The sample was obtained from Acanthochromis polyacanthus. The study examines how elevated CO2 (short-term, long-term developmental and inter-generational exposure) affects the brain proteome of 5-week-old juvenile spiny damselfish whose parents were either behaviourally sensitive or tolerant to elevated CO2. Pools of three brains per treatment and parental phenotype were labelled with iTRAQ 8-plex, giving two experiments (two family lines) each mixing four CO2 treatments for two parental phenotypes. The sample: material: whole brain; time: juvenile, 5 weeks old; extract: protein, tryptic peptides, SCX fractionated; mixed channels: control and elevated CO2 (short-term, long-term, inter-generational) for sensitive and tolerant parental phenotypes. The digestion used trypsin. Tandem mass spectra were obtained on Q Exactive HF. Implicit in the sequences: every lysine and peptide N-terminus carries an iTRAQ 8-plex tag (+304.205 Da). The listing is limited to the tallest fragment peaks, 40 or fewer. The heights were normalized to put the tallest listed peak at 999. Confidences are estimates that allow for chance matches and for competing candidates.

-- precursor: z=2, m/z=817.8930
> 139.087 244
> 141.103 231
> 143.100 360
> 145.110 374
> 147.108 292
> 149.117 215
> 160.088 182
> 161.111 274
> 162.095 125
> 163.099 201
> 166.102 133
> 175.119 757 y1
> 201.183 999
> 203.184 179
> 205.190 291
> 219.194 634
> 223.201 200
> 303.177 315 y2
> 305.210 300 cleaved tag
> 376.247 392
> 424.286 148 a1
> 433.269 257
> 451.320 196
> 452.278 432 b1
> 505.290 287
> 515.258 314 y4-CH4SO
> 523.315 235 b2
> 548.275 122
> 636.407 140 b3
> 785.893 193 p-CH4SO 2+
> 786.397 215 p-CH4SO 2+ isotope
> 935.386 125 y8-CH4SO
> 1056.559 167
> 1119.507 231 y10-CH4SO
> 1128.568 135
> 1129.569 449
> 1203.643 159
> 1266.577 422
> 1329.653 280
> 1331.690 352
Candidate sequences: {"FALSSMDM(ox)EQR": "low", "FALSSM(ox)DMEQR": "low"}
These differ only in where the modification sits.